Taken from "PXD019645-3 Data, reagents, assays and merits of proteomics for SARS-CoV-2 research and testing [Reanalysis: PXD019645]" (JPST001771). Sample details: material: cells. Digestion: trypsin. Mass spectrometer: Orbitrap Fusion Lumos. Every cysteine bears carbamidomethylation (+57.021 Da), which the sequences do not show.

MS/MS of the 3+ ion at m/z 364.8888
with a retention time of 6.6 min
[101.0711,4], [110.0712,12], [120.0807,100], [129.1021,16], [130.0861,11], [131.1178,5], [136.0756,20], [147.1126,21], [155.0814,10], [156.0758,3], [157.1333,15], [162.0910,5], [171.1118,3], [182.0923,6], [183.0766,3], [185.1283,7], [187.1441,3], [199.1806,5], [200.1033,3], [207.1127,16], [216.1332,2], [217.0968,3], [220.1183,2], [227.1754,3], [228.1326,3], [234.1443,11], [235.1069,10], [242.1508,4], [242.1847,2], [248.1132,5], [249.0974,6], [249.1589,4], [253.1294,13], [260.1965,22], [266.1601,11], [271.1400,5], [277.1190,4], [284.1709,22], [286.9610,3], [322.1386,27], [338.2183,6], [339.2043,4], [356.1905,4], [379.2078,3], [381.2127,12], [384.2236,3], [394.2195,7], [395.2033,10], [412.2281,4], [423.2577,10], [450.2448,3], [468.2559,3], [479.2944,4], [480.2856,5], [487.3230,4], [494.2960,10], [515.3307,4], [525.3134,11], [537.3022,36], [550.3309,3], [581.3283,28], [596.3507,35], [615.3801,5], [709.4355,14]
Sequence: QAALLALQHK [99%]
PTMs: none | Chemical formula: C49H85N15O13 | Calculated mass: 1091.6451 Da | Mass error: -0.5 ppm | Bond coverage: 8 of 9 | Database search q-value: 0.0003 | Neutral mass: 1091.645 Da
Peak assignments:
[101.0711,4] (a1+), [110.0712,12] (immonium H), [120.0807,100] (?), [129.1021,16] (y1-H2O+), [130.0861,11] (y1-NH3+), [131.1178,5] (?), [136.0756,20] (?), [147.1126,21] (y1+), [155.0814,10] (?), [156.0758,3] (?), [157.1333,15] (?), [162.0910,5] (?), [171.1118,3] (?), [182.0923,6] (b2-H2O+), [183.0766,3] (b2-NH3+), [185.1283,7] (?), [187.1441,3] (?), [199.1806,5] (?), [200.1033,3] (b2+), [207.1127,16] (?), [216.1332,2] (?), [217.0968,3] (?), [220.1183,2] (?), [227.1754,3] (?), [228.1326,3] (?), [234.1443,11] (?), [235.1069,10] (?), [242.1508,4] (?), [242.1847,2] (?), [248.1132,5] (?), [249.0974,6] (?), [249.1589,4] (?), [253.1294,13] (b3-H2O+), [260.1965,22] (?), [266.1601,11] (y2-H2O+), [271.1400,5] (b3+), [277.1190,4] (?), [284.1709,22] (y2+), [286.9610,3] (?), [322.1386,27] (?), [338.2183,6] (?), [339.2043,4] (?), [356.1905,4] (?), [379.2078,3] (int. LQH), [381.2127,12] (?), [384.2236,3] (b4+), [394.2195,7] (y3-H2O+), [395.2033,10] (y3-NH3+), [412.2281,4] (y3+), [423.2577,10] (?), [450.2448,3] (int. ALQH), [468.2559,3] (?), [479.2944,4] (b5-H2O+), [480.2856,5] (b5-NH3+), [487.3230,4] (?), [494.2960,10] (?), [515.3307,4] (?), [525.3134,11] (y4+), [537.3022,36] (?), [550.3309,3] (b6-H2O+), [581.3283,28] (?), [596.3507,35] (y5+), [615.3801,5] (?), [709.4355,14] (y6+)